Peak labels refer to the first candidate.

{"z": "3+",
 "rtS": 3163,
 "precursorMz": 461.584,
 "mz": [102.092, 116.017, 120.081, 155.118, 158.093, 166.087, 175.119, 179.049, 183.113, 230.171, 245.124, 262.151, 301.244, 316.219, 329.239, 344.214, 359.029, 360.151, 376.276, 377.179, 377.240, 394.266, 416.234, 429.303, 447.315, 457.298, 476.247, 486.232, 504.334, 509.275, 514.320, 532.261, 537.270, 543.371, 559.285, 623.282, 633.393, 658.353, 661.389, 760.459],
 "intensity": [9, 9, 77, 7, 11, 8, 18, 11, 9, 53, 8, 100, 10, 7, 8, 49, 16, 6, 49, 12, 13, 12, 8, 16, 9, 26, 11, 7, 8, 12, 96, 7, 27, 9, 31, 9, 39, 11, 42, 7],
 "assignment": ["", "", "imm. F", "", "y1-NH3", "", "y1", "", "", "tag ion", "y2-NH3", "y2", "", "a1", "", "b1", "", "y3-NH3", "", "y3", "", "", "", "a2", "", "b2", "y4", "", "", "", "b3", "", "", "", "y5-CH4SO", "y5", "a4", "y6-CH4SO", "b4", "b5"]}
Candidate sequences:
1) [+229.1629]-NIGFVM[+15.9949]VDSR (99%)
PTMs: a TMT 6/10/11-plex tag on the N-terminus and oxidation on M6
Theoretical neutral mass: 1381.7227 Da
Cleavages seen: 9 of 9
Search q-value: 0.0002
Protein: Calsequestrin-2 (Casq2, O09161)
Species: Mus musculus
Observed mass: 1381.730 Da
Order not fixed by the main ion series: none

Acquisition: Source species: Mus musculus. The sample: material: skeletal muscle. Protein digestion was performed with trypsin. Measured on Q Exactive HF.